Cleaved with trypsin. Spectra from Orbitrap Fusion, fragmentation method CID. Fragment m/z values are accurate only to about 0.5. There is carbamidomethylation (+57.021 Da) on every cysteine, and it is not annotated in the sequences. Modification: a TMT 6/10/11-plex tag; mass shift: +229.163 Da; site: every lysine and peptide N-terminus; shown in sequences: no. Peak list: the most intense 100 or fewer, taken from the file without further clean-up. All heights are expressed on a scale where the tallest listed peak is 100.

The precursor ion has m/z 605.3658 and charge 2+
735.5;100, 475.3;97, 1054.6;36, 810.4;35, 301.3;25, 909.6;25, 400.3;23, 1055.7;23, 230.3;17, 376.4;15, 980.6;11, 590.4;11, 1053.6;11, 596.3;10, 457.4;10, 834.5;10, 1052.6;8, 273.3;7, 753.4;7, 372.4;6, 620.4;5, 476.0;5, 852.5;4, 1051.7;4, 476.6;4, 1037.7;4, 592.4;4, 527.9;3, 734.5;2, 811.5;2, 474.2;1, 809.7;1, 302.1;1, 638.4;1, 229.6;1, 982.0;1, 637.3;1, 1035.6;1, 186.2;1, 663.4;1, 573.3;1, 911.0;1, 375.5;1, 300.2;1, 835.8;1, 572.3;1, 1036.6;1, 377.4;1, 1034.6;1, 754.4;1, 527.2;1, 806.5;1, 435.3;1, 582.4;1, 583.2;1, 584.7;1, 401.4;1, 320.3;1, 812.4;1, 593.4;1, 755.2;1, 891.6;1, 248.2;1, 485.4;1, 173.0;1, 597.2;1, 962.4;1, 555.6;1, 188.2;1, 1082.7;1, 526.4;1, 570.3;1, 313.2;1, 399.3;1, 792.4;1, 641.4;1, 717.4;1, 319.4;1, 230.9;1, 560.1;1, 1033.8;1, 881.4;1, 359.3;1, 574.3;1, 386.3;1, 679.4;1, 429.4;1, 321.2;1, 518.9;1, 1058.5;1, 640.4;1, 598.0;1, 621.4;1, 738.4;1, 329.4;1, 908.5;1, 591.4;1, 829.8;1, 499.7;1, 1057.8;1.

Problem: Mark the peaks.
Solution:
ion	m/z
a1	273.3
b1	301.3
a2	372.4
y1	376.4
y1 isotope	377.4
b2	400.3
b2 isotope	401.4
b3	457.4
y2	475.3
y3	590.4
y3 isotope	591.4
a4	592.4
prec-H2O^2	596.3
b4	620.4
b4 isotope	621.4
b5	735.5
y4	753.4
y4 isotope	754.4
y5	810.4
y5 isotope	811.5
b6	834.5
y6	909.6

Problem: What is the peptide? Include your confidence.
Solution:
1. AVGYDVK 0.99

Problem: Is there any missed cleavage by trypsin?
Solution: None.

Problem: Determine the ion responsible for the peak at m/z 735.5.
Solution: m/z 735.5 is labelled b5, which refers to the first 5 residues (AVGYD), charge 1+.